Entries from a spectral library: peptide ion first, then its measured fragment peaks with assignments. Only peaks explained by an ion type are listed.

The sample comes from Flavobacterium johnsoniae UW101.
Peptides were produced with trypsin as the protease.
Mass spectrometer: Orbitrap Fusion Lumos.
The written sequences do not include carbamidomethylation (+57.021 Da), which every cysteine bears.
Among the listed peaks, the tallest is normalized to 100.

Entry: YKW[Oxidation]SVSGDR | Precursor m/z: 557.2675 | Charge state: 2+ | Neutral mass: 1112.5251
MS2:
822.371  100 y7 | 620.298  37 y6 | 804.361  22 y7-H2O |
292.165  16 b2 | 175.118  14 y1 | 434.198  11 y4 |
402.685  10 y7-H2O++ | 136.075  10 imm Y | 533.266  9 y5 |
475.737  7 y8++ | 275.138  6 b2-NH3 | 494.239  6 b3 |
417.172  3 y4-NH3 | 347.166  2 y3 | 950.466  2 y8 |
290.113  2 internal W[Oxidation]S | 602.288  2 y6-H2O | 467.226  2 y8-NH3++ |
331.175  2 internal KW[Oxidation] | 272.102  2 internal W[Oxidation]S-H2O | 548.267  1 prec-H2O++ |
466.731  1 y8-H2O++ | 548.761  1 prec-NH3++ | 262.118  1 internal W[Oxidation]S-CO |
158.092  1 y1-NH3
//
ID confidence: 0.90

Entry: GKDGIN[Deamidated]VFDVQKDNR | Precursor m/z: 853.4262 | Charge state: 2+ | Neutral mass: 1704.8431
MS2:
1021.503  100 y8 | 1235.598  99 y10 | 289.161  91 y2 |
1120.572  56 y9 | 759.409  51 y6 | 874.437  45 y7 |
1405.702  25 y12 | 301.150  24 b3 | 443.261  22 a5 |
660.340  21 y5 | 186.123  20 b2 | 286.139  17 internal DGI |
1520.729  17 y13 | 586.283  17 b6 | 760.869  17 y13++ |
283.139  16 b3-H2O | 358.171  16 b4 | 844.916  16 prec-NH3++ |
532.283  15 y4 | 404.189  15 y3 | 471.255  14 b5 |
1417.694  13 b13 | 175.118  11 y1 | 1348.684  11 y11 |
947.446  11 b9 | 401.165  11 internal DGIN[Deamidated] | 844.418  9 prec-H2O++ |
703.857  9 y12++ M+1 | 1218.575  9 y10-NH3 | 685.350  8 b7 |
657.353  8 a7 | 568.267  7 b6-H2O | 703.357  7 y12++ |
742.384  7 y6-NH3 | 832.421  6 b8 | 1004.481  6 y8-NH3 |
824.920  6 y14++ | 272.135  5 y2-NH3 | 857.411  5 y7-NH3 |
560.790  5 y9++ | 169.097  4 b2-NH3
//
ID confidence: 0.99